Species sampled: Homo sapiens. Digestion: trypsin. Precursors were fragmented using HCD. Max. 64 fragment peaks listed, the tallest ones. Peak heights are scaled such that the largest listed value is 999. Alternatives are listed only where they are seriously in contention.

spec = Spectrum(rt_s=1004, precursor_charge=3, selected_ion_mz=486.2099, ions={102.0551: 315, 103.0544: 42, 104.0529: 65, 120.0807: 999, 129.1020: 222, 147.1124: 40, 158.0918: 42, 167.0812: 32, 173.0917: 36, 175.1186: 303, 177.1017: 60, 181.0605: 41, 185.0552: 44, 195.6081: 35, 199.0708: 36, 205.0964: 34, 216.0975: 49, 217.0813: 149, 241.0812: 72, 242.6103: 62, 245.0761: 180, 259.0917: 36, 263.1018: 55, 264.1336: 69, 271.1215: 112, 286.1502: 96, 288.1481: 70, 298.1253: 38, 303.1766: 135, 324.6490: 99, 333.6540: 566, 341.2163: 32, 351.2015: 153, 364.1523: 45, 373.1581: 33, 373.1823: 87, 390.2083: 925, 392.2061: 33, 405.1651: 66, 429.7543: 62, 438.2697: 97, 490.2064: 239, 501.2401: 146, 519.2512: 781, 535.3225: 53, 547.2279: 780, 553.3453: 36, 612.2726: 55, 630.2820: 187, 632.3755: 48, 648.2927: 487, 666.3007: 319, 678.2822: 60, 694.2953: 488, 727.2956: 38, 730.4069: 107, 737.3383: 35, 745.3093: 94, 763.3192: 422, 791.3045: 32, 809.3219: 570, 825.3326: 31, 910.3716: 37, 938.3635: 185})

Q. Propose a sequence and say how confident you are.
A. MRSDGFDEESQR [99%]

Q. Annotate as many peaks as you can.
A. 120.08 immonium F, 390.21 y3, 519.25 y4, 547.23 b5, 809.32 b7, 694.30 b6, 648.29 y5, 763.32 y6, 666.30 a6, 102.06 immonium E, 175.12 y1, 490.21 b4, 630.28 y5-H2O, 938.36 b8, 245.08 internal DE, 217.08 internal ES, 501.24 y4-H2O, 303.18 y2, 271.12 b2-NH3, 324.65 y5 2+, 286.15 y2-NH3, 745.31 y6-H2O, 373.18 y3-NH3, 241.08 internal EE-H2O, 288.15 b2, 405.17 b7 2+, 104.05 immonium M, 177.10 internal GF-CO, 263.10 internal FD, 216.10 internal SQ, 158.09 y1-NH3, 910.37 a8, 199.07 internal ES-H2O, 259.09 internal EE, 195.61 y3 2+, 205.10 internal GF, 373.16 y6-H2O 2+, 791.30 b7-H2O

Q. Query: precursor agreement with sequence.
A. m/z calculated: 486.2089. Resulting error: +2.1 ppm.